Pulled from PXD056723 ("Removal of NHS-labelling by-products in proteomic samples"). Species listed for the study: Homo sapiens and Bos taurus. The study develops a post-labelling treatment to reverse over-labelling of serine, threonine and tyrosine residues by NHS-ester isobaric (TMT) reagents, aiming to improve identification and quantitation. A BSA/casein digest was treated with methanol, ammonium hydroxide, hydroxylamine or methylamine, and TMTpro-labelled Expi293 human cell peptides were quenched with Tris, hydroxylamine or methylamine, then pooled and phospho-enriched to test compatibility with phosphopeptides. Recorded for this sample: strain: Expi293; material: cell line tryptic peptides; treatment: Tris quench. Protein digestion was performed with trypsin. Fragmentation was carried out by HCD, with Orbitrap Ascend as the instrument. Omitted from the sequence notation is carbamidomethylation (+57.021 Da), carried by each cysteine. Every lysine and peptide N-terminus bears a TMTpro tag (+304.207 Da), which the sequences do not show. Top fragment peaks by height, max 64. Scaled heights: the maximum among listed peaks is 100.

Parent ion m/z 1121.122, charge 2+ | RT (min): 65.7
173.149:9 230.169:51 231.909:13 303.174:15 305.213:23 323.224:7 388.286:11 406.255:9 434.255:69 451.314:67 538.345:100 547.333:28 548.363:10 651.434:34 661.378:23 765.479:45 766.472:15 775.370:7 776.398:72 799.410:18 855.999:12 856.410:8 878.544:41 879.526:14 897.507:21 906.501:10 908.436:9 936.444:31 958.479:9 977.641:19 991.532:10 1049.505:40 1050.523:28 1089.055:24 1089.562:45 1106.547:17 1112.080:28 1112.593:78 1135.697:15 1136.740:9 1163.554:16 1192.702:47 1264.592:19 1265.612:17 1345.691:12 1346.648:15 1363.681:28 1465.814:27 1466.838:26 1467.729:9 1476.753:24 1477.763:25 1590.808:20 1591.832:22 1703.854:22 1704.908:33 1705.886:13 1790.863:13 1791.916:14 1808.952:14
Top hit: EINDCIGGTVLNISK - high, 90%
Molecular formula: C84[13C]14H167N21[15N]4O31S; Bond coverage: 14 of 14; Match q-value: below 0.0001; Observed mass: 2240.229 Da; Residues the ladder does not order: none
Ions assigned:
y_1+: 451.314
y_2+: 538.345
y_3+: 651.434
y_4+: 765.479
y_5+: 878.544
y_6+: 977.641
y_8+: 1135.697
y_9+: 1192.702
y_11+: 1465.814
b_1+: 434.255
b_2+: 547.333
b_3+: 661.378
b_4+: 776.398
b_5+: 936.444
b_6+: 1049.505
b_7+: 1106.547
b_8+: 1163.554
b_9+: 1264.592
b_10+: 1363.681
b_11+: 1476.753
b_12+: 1590.808
b_13+: 1703.854
b_10-H2O+: 1345.691
b_10-NH3+: 1346.648
a_1+: 406.255
a_5+: 908.436
p-NH3++: 1112.593
cleaved tag: 305.213
b_11+ isotope: 1477.763